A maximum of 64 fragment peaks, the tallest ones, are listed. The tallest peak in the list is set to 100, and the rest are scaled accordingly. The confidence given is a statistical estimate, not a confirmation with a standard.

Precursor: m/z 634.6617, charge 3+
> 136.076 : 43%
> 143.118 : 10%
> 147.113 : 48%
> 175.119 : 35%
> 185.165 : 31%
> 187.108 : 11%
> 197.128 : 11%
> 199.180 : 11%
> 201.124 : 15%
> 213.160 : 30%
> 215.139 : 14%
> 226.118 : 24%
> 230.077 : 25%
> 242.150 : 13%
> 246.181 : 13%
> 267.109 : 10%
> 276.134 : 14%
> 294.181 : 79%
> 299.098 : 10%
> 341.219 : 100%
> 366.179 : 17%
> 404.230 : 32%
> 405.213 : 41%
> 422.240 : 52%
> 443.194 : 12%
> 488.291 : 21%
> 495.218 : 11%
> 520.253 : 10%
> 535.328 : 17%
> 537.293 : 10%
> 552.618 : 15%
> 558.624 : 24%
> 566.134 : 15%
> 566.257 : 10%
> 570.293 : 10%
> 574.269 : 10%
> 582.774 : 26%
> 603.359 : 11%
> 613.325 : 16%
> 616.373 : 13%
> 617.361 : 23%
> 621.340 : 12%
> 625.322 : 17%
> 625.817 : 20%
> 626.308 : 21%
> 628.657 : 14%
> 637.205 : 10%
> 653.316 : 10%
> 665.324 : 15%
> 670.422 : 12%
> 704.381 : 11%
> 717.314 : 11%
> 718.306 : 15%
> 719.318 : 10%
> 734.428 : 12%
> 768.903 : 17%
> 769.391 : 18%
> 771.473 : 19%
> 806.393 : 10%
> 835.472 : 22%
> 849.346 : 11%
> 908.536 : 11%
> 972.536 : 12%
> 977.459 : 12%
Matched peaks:
ion	m/z
y1	175.119
y14+++	558.624
y7	835.472
y7-CH4SO	771.473
y13++	768.903
b3	366.179
precursor-CH4SO+++	613.325
b6	665.324
a2	201.124
precursor-H2O+++	628.657
y5	621.340
y6-CH4SO	670.422
y8	972.536
y6	734.428
y12++	704.381
b4	495.218
y8-CH4SO	908.536
b5	566.257
First choice: LDHEAVHQHTLTVM[+15.9949]VR
How sure: almost certain, 99%
Other candidates: none close
Mods: oxidation on M14
Calculated monoisotopic mass: 1900.9578 Da
Error: +2.9 ppm
Matched intensity: 23%
Source protein: Protocadherin Fat 1 (FAT1, Q14517)

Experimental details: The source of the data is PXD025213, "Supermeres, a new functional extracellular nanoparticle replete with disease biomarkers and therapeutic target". The sample was prepared from Homo sapiens. Proteins were cut into peptides with trypsin. Acquired on Q Exactive Plus with HCD.